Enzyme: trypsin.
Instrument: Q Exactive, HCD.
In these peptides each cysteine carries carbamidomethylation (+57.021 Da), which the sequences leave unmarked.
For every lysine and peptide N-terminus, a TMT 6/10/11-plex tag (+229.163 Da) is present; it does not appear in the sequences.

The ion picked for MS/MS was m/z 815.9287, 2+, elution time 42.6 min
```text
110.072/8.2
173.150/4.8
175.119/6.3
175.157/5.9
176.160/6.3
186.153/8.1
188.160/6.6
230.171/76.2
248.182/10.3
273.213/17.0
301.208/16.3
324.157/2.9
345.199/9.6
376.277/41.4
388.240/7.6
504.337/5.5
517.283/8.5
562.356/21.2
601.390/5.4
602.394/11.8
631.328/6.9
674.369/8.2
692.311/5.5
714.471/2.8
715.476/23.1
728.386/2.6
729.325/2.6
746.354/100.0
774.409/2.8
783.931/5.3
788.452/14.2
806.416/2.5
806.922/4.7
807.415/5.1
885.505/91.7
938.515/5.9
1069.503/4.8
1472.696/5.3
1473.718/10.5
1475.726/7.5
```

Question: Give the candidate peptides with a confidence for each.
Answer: ASENDPPEWK
Reliability: 99%

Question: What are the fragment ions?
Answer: cleaved tag (230.171); a1 (273.213); b1 (301.208); int(PPE) (324.157); y1 (376.277); b2 (388.240); b3 (517.283); y2 (562.356); b4 (631.328); y3-NH3 (674.369); b5-NH3 (729.325); b5 (746.354); y4 (788.452); parent-H2O++ (806.922); parent-NH3++ (807.415); y5 (885.505); b8 (1069.503)

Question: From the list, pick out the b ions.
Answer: b1, b2, b3, b4, b5 and b8.

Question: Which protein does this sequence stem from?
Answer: Ran-specific GTPase-activating protein (ranbp1, A0A669E365), residues 72 to 81.

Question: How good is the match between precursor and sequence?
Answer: m/z calculated: 815.9275. Resulting error: +1.5 ppm.

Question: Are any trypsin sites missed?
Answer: There are none.